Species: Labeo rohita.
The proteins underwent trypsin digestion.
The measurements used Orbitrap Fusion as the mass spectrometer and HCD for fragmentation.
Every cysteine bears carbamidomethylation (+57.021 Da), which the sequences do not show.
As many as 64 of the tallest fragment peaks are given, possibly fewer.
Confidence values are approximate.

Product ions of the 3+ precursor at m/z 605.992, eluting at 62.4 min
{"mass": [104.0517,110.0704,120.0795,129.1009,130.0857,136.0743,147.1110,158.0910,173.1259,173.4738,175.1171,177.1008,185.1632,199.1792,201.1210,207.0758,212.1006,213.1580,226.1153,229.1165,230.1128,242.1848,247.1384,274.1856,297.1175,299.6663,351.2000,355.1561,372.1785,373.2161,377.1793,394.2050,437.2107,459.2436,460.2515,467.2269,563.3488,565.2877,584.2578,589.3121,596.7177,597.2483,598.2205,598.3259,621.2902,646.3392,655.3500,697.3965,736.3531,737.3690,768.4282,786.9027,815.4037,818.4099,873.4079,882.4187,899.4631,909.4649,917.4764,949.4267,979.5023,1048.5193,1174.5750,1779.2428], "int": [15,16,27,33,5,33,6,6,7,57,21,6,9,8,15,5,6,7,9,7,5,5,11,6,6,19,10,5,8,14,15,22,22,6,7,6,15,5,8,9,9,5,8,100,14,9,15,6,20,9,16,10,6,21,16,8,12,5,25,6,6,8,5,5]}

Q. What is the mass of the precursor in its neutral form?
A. With 1.00728 as the proton mass, (m/z − 1.00728) × 3 = 1814.954 Da.

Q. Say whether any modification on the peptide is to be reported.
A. No.

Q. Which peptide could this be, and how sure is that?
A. FVHTVAYVMAVPQPTR
Confidence: secure, 99%

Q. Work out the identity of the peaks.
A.
104.05: imm M
110.07: imm H
120.08: imm F
136.07: imm Y
158.09: y1-NH3
173.13: internal TV-CO
175.12: y1
201.12: internal TV
226.12: internal PQ
247.14: b2
299.67: y5^2
373.22: y3
459.24: b8^2
598.33: y5
655.35: b6
697.40: y6
768.43: y7
818.41: b7
899.46: y8
917.48: b8
1048.52: b9

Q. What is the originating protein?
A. Microsomal glutathione S-transferase 1 (H4Q32_021756, A0ABQ8MSW5), residues 250 to 265; it is shared, with other genes numbering 1.

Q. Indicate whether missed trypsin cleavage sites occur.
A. No missed cleavages.

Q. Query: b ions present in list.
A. b2, b6, b7, b8 and b9.